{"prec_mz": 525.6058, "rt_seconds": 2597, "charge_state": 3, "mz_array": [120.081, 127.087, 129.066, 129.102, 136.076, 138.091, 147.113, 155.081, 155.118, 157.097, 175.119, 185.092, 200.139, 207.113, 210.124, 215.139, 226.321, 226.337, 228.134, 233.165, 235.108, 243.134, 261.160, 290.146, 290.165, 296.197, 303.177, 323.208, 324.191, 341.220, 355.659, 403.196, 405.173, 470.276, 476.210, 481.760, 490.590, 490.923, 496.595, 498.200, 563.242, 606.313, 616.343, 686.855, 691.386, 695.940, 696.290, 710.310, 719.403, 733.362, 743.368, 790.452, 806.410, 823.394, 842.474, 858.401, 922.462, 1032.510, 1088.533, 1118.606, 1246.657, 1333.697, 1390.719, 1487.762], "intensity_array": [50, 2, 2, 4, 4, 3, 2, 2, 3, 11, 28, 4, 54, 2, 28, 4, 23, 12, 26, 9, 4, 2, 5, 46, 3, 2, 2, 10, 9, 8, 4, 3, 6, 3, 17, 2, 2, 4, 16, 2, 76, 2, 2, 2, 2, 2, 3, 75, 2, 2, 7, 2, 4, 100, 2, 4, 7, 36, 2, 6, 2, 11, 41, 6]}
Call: SPGSQGVRDFIQQR - 99%
Calculated monoisotopic mass: 1573.7961 Da
Intensity explained: 23%
Cleavages seen: 10 of 13
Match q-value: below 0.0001
Protein match: NADH dehydrogenase [ubiquinone] 1 alpha subcomplex subunit 2 (Ndufa2, D3ZS58)
Position in protein: 26-39
Species: Rattus norvegicus
Measured neutral mass: 1573.796 Da
Residues the ladder does not order: G6-V7, F10-Q12
Ions assigned:
120.081 Imm-F
1390.719 y12
175.119 y1
496.595 y13+++
157.097 a2
1333.697 y11
1487.762 y13
1118.606 y9
185.092 b2
806.410 y6
303.177 y2
691.386 y5
686.855 y12-H2O++
481.760 y7++
1246.657 y10
Probable co-eluting peptide: QVLFSADDR (2+), giving b2 228.134, y2 290.146, b3 341.220, y3 405.173, y4 476.210, y5 563.242, y6 710.310, y7 823.394, y8 922.462

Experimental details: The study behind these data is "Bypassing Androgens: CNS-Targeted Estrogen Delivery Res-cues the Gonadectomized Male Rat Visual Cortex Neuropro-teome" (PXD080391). The material is from Rattus norvegicus. The sample: strain: Brown Norway; material: visual cortex; treatment: orchiectomy. The digest was prepared with trypsin. Acquisition instrument: Orbitrap Exploris 480.